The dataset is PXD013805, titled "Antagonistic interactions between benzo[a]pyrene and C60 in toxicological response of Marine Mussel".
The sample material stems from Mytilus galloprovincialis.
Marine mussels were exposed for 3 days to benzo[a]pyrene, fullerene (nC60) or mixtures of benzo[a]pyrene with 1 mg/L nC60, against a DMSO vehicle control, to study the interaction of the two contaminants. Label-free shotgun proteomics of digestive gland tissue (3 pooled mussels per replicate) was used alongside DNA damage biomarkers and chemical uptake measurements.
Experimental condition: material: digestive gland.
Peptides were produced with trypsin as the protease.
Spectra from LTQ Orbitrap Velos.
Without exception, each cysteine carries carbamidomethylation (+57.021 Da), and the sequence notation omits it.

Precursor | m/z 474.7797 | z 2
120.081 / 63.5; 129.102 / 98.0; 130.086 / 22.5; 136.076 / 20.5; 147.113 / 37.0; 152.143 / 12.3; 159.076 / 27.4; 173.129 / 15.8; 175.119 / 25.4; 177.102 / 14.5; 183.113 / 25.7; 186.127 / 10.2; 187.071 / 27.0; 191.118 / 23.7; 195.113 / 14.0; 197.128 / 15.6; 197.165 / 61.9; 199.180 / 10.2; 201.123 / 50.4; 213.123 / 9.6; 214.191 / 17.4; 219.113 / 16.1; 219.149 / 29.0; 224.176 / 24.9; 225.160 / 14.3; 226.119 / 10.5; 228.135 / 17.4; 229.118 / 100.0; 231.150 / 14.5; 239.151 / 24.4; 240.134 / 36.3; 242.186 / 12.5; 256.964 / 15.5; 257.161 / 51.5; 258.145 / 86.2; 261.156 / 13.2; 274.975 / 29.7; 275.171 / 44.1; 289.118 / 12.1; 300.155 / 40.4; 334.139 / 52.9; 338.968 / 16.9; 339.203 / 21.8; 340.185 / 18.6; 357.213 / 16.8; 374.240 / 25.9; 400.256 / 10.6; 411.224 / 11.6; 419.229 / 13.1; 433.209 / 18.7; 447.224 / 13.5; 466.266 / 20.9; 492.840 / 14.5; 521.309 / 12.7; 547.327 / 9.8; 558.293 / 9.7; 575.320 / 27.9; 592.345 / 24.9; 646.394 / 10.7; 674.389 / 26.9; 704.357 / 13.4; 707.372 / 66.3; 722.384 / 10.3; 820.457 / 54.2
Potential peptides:
* KLDAFVQK	high
PTMs: none; Share of listed intensity explained: 56%; Bonds covered: 7 of 7; Residues whose order the peaks leave open: none
Explained peaks:
129.102  y(1)-H2O
258.145  y(2)-NH3
707.372  y(6)
120.081  F immonium
820.457  y(7)
334.139  internal DAF
257.161  y(2)-H2O
275.171  y(2)
300.155  internal LDA
147.113  y(1)
575.320  b(5)
674.389  b(6)
374.240  y(3)
224.176  b(2)-H2O
592.345  y(5)
130.086  y(1)-NH3
339.203  b(3)-H2O
466.266  precursor-NH3++
433.209  internal DAFV
340.185  b(3)-NH3
214.191  a(2)
357.213  b(3)
225.160  b(2)-NH3
447.224  internal LDAF
261.156  y(4)++
521.309  y(4)
242.186  b(2)
411.224  b(4)-NH3
646.394  a(6)
547.327  a(5)
558.293  b(5)-NH3